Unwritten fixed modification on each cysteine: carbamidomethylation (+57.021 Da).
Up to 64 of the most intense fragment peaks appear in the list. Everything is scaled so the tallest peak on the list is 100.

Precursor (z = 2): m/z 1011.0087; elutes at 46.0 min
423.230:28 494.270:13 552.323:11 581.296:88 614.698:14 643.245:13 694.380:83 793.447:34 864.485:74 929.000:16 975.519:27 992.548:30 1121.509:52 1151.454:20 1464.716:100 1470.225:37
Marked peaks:
423.230	y3+
494.270	y4+
581.296	y5+
694.380	y6+
793.447	y7+
864.485	y8+
992.548	y9+
1464.716	y13+
975.519	y9-NH3+
Likeliest peptide: ILDTNGDNWQAVISAFEK
Estimated confidence: 0.90
Modifications: none
Precursor error: +6.3 ppm
Share of listed intensity explained: 75%
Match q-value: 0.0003
Observed mass: 2020.003 Da

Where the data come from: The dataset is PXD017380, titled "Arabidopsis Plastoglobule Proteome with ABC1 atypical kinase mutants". The sample analysed here came from Arabidopsis thaliana. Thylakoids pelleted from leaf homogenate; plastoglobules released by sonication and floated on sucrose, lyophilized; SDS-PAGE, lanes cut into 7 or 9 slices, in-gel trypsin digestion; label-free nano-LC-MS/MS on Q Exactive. Proteolysis was carried out with trypsin. The measurements were made on Q Exactive.